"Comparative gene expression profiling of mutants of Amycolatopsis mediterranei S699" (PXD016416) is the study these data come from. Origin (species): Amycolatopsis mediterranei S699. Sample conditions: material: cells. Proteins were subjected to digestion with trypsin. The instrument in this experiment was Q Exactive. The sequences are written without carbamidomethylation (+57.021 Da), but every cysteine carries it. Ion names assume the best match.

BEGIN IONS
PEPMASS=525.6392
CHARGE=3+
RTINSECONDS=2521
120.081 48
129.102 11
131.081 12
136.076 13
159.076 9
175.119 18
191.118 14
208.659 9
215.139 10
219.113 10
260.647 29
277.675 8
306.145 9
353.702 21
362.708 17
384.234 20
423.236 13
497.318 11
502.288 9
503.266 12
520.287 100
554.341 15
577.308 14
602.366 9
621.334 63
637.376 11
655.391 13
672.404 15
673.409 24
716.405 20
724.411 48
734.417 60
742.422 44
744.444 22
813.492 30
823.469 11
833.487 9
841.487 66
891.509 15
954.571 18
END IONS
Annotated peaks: y1 +R = 175.119 | y3 +TF = 423.236 | y4 +P = 520.287 | y4(2+) = 260.647 | y5 +T = 621.334 | y6 +L = 734.417 | y7 +V = 833.487 | b3 +RVQ = 384.234 | b4 +I = 497.318 | b5 +G = 554.341 | b5(2+) = 277.675 | b6 +T = 655.391 | b7 +S = 742.422 | b8 +V = 841.487 | b9 +L = 954.571 | y4-17 = 503.266 | y6-18 = 716.405 | b2-17(2+) = 120.081 | b6-18 = 637.376 | b7-18 = 724.411 | b7-18(2+) = 362.708 | a8 = 813.492 | int(GT-28) = 131.081 | int(GT) = 159.076 | int(LT) = 215.139
ID: RVQIGTSVLTPTFR - almost certain
Mods: none
Elemental formula: C70H119N21O20
Monoisotopic mass: 1573.8940 Da
Matched intensity: 77%
Backbone bonds with an ion: 10 of 13
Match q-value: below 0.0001
Measured neutral mass: 1573.896 Da
Residues whose order the peaks leave open: R1-Q3, T12-F13